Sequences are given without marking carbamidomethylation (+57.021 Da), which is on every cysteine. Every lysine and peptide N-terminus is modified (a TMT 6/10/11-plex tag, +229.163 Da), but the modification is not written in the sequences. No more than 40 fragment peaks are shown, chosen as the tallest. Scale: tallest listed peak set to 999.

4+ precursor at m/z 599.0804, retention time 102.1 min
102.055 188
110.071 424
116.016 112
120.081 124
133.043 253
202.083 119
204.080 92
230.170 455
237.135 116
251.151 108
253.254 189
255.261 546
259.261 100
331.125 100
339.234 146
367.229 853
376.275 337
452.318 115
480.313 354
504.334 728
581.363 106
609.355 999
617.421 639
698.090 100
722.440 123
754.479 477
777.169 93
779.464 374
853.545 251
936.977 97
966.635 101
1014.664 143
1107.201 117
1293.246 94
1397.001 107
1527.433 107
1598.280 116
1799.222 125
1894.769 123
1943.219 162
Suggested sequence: HLELGCASNSEIVHLQK
Estimated confidence: almost certain
Molecular formula: C98[13C]8H175N27[15N]2O31S
Theoretical neutral mass: 2392.2939 Da
Matched intensity: 75%
Bonds covered: 11 of 16
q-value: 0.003
Stretches of unproven order: C6-E11
Identified fragments:
102.055 188 immonium E
110.071 424 immonium H
116.016 112 unassigned
120.081 124 unassigned
133.043 253 immonium C(cam)
202.083 119 internal SN
204.080 92 unassigned
230.170 455 tag ion
237.135 116 internal VH
251.151 108 internal HL
253.254 189 unassigned
255.261 546 unassigned
259.261 100 unassigned
331.125 100 internal NSE
339.234 146 a1
367.229 853 b1
376.275 337 y1
452.318 115 a2
480.313 354 b2
504.334 728 y2
581.363 106 a3
609.355 999 b3
617.421 639 y3
698.090 100 unassigned
722.440 123 b4
754.479 477 y4
777.169 93 unassigned
779.464 374 b5
853.545 251 y5
936.977 97 b15-NH3++
966.635 101 y6
1014.664 143 unassigned
1107.201 117 unassigned
1293.246 94 unassigned
1397.001 107 unassigned
1527.433 107 unassigned
1598.280 116 unassigned
1799.222 125 unassigned
1894.769 123 unassigned
1943.219 162 unassigned

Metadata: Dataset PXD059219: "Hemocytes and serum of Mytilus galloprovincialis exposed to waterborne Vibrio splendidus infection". The sample was obtained from Mytilus galloprovincialis. Digestion protease: trypsin. The mass spectrometer used for acquisition was LTQ Orbitrap Elite.